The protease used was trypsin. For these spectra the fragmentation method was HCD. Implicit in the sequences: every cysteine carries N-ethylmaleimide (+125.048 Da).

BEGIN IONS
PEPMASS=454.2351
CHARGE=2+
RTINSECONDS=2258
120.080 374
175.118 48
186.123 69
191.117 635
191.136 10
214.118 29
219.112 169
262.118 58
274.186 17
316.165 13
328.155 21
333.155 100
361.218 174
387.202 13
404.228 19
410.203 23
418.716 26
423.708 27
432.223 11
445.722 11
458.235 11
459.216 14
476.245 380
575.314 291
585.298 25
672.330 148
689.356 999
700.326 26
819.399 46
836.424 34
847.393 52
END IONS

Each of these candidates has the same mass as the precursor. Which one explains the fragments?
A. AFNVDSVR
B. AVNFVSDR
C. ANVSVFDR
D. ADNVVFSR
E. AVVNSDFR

Pick A, AFNVDSVR.

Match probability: 0.99
Assigned peaks:
120.080 imm. F
175.118 y1
186.123 internal NV-28
191.117 a2
214.118 internal NV
219.112 b2
262.118 internal FN
274.186 y2
333.155 b3
361.218 y3
404.228 a4
410.203 y7-17^2+
418.716 y7^2+
432.223 b4
445.722 precursor-17^2+
458.235 y4-18
459.216 y4-17
476.245 y4
575.314 y5
672.330 y6-17
689.356 y6
819.399 y7-17
836.424 y7